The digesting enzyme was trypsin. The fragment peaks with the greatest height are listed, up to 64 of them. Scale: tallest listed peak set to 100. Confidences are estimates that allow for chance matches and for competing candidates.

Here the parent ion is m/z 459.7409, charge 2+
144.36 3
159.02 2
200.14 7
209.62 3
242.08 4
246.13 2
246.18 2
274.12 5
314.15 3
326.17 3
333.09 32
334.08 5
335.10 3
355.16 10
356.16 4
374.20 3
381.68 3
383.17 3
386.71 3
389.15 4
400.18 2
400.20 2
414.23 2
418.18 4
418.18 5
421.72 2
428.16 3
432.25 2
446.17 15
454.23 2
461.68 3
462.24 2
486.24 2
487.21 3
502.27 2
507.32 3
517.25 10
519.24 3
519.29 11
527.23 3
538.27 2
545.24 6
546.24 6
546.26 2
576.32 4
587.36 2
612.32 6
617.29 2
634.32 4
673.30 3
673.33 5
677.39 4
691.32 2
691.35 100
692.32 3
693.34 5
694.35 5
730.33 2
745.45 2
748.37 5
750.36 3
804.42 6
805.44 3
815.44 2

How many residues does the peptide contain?
The peptide is 8 residues long.

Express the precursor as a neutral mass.
917.467 Da = 2 × (m/z − 1.00728).

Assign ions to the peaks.
a2	200.14
y2	246.18
internal GDC[Carbamidomethyl]	333.09
b4	400.18
internal LGDC[Carbamidomethyl]	446.17
y4-NH3	502.27
y4	519.29
y5-NH3	617.29
y5	634.32
b6	673.30
y6-H2O	673.33
y6	691.35
y7	804.42

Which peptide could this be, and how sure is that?
[Carbamidomethyl]-GLGDC[Carbamidomethyl]LVK [highly likely, 90%]

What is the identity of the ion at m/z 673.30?
For m/z 673.30, the assignment is b6: the first 6 residues (GLGDCL), charge 1+.

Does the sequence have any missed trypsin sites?
None were missed.

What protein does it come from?
ADP/ATP translocase 2 (SLC25A5, P05141), residues 156 to 163 (not unique: other genes encoding it, 1).

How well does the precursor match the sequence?
The m/z calculates to 459.7393, so the error is +3.5 ppm.